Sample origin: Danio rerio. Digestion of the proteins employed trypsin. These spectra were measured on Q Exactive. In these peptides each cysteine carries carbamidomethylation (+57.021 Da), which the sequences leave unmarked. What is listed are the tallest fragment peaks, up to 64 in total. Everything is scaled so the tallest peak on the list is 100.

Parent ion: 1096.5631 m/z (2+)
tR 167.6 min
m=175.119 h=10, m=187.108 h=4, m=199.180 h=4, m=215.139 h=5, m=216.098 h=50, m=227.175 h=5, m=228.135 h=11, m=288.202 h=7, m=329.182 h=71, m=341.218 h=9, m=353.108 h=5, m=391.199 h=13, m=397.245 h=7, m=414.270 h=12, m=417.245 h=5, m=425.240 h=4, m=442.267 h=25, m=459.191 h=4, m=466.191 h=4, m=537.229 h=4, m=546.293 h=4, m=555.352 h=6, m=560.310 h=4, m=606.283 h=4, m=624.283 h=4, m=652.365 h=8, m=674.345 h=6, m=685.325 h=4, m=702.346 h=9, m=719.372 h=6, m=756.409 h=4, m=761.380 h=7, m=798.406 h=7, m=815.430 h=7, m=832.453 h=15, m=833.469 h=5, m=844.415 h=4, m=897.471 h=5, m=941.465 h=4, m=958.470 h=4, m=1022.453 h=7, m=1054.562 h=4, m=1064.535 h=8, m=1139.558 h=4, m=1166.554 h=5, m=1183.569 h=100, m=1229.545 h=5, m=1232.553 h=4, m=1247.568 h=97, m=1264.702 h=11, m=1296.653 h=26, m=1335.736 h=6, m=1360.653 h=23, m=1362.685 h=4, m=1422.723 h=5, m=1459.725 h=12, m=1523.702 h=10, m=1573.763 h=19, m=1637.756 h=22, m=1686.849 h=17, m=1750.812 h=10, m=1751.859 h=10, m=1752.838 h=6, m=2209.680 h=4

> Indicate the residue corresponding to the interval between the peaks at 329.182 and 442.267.
Observed 113.085, residue mass 113.084, matched to leucine or isoleucine (L/I).

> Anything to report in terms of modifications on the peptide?
Yes, this peptide carries oxidation on M12.

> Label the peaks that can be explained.
| m/z | ion |
|---|---|
| 1183.57 | y10-CH4SO |
| 1247.57 | y10 |
| 329.18 | b3 |
| 216.10 | b2 |
| 1296.65 | y11-CH4SO |
| 442.27 | b4 |
| 1360.65 | y11 |
| 1637.76 | y13 |
| 1573.76 | y13-CH4SO |
| 1686.85 | y14-CH4SO |
| 832.45 | b7 |
| 391.20 | int INY |
| 414.27 | a4 |
| 1459.73 | y12-CH4SO |
| 228.14 | int NL |
| 1750.81 | y14 |
| 1523.70 | y12 |
| 175.12 | y1 |
| 341.22 | int NLI |
| 652.37 | b6-NH3 |
| 815.43 | b7-NH3 |
| 288.20 | y2 |
| 1022.45 | y8 |
| 761.38 | y6 |
| 674.35 | y5 |
| 555.35 | b5 |
| 227.18 | int LI |
| 1229.55 | y10-H2O |
| 417.25 | y3 |
| 199.18 | int LI-CO |
| 624.28 | y10++ |
| 425.24 | b4-NH3 |
| 844.42 | y7-CH4SO |
| 546.29 | y4 |

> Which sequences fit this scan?
TNLIINYLPQNM[Oxidation]SQEELR [0.90]